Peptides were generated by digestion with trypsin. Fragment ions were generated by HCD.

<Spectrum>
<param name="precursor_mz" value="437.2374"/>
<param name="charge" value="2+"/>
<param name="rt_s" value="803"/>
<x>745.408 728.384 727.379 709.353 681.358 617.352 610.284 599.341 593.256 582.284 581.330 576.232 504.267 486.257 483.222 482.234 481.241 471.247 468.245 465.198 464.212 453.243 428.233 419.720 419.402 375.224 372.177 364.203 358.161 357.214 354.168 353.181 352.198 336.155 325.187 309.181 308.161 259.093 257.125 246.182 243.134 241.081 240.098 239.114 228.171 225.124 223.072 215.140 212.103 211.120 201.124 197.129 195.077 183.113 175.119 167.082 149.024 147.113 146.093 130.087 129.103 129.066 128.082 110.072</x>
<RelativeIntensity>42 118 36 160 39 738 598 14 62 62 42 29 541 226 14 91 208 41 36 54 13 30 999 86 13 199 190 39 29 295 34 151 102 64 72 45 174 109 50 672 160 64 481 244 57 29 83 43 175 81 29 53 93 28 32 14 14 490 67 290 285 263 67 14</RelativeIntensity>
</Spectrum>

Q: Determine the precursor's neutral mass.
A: 872.460 Da = 2 × (m/z − 1.00728).

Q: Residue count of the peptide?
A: 7 residues long.

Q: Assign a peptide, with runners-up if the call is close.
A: QQLEEVK (99%)

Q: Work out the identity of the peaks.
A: {"147.113": "y(1)", "246.182": "y(2)", "375.224": "y(3)", "504.267": "y(4)", "617.352": "y(5)", "309.181": "y(5)²⁺", "745.408": "y(6)", "257.125": "b(2)", "129.103": "y(1)-H2O", "130.087": "y(1)-NH3", "228.171": "y(2)-H2O", "357.214": "y(3)-H2O", "486.257": "y(4)-H2O", "599.341": "y(5)-H2O", "728.384": "y(6)-NH3", "364.203": "y(6)-H2O²⁺", "239.114": "b(2)-H2O", "240.098": "b(2)-NH3", "352.198": "b(3)-H2O", "353.181": "b(3)-NH3", "481.241": "b(4)-H2O", "610.284": "b(5)-H2O", "709.353": "b(6)-H2O", "428.233": "prec-H2O²⁺", "215.140": "internal-LE-CO", "225.124": "internal-LE-H2O", "241.081": "internal-EE-H2O", "243.134": "internal-LE", "259.093": "internal-EE", "354.168": "internal-LEE-H2O", "358.161": "internal-EEV", "372.177": "internal-LEE", "471.247": "internal-LEEV"}

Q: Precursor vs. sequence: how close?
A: -0.1 ppm, based on a calculated m/z of 437.2374.

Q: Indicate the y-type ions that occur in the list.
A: y1, y2, y3, y4, y5 and y6.

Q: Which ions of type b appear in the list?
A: b2.

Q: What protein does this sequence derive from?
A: RUN and FYVE domain-containing protein 1 (RUFY1, Q96T51), residues 454 to 460; the same sequence is also encoded elsewhere (other genes: 1).